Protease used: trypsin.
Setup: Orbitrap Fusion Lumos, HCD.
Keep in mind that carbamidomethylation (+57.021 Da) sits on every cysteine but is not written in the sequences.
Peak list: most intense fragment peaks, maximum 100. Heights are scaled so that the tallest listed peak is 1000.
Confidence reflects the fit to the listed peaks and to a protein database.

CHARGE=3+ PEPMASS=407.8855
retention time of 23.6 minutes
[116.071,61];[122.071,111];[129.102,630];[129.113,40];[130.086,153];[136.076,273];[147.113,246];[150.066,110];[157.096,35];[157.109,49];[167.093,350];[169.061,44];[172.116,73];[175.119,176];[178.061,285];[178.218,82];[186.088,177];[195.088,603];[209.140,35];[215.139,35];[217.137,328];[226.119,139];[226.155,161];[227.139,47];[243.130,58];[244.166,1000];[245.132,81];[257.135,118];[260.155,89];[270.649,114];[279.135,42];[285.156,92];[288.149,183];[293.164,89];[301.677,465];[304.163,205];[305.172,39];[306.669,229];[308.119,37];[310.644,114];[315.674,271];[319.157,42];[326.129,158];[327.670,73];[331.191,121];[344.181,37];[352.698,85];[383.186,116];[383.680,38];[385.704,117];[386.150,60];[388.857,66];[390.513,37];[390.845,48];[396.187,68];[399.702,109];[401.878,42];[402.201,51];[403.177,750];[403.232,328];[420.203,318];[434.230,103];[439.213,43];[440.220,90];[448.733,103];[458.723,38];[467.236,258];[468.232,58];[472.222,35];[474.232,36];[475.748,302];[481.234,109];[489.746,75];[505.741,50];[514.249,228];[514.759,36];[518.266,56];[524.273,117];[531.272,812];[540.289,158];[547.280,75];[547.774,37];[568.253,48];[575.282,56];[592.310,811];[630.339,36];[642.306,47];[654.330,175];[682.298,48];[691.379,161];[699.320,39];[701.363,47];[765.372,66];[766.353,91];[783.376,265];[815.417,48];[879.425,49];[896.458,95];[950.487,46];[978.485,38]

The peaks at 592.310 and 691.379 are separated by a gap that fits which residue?
Difference 99.069, in line with valine (V) (residue mass 99.068).

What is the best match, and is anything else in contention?
RMDKVGQYPK
ID confidence: 99%
Could also be: nothing close

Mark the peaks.
129.102 -> y1-H2O | 129.113 -> a1 | 130.086 -> y1-NH3 | 136.076 -> Imm-Y | 147.113 -> y1 | 157.096 -> internal VG | 186.088 -> internal GQ | 226.155 -> y2-H2O | 227.139 -> y2-NH3 | 244.166 -> y2 | 257.135 -> b4-H2O++ | 260.155 -> a2 | 285.156 -> internal VGQ | 288.149 -> b2 | 306.669 -> b5-H2O++ | 315.674 -> b5++ | 344.181 -> b6++ | 386.150 -> b3-NH3 | 399.702 -> b7-NH3++ | 401.878 -> precursor-H2O+++ | 403.177 -> b3 | 481.234 -> b8-NH3++ | 489.746 -> b8++ | 514.249 -> b4-NH3 | 518.266 -> y4-NH3 | 524.273 -> y9-H2O++ | 531.272 -> b4 | 575.282 -> y5-NH3 | 592.310 -> y5 | 630.339 -> b5 | 691.379 -> y6 | 815.417 -> b7 | 950.487 -> a8 | 978.485 -> b8
Likely co-fragmented peptide: GHMLENHVER/3 at m/z 407.86, with 175.119 -> y1 | 195.088 -> b2 | 304.163 -> y2 | 326.129 -> b3 | 403.232 -> y3 | 439.213 -> b4 | 540.289 -> y4 | 568.253 -> b5 | 654.330 -> y5 | 682.298 -> b6 | 783.376 -> y6 | 896.458 -> y7